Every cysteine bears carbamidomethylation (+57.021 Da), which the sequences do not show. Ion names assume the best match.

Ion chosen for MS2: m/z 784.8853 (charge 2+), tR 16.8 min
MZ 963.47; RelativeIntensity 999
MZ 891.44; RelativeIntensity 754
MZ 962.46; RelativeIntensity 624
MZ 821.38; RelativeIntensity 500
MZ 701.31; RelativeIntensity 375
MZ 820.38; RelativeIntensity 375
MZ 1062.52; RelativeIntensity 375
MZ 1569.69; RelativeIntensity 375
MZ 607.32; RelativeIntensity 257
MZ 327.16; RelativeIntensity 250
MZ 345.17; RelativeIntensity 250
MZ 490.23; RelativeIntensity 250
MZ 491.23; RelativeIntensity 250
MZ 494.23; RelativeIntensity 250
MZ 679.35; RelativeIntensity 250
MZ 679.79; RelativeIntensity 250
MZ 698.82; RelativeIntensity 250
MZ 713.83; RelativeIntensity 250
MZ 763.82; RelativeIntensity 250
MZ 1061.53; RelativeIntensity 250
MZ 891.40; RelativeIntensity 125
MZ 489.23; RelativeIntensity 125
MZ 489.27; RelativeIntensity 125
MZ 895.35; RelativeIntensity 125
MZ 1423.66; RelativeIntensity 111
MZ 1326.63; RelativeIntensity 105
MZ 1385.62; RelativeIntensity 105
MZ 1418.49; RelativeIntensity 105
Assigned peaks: y8 (820.38) | y10 (962.46) | y11 (1061.53) | b4 (345.17) | b6 (607.32) | b5-H2O (490.23)
Proposed sequence: SGVTYVAAPSGSVMDK
Est. probability: 90%
Chemical formula: C67H109N17O24S
Bond coverage: 4 of 15
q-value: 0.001
Neutral mass: 1567.756 Da

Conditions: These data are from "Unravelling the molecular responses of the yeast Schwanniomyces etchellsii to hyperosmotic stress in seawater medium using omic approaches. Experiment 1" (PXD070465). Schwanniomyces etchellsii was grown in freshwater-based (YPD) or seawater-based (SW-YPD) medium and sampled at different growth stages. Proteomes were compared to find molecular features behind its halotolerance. The sample: organism: Schwanniomyces etchellsii; strain: CECT 11406; material: yeast cells. The peptides come from proteins digested with trypsin. The mass spectrometer was TripleTOF 6600+.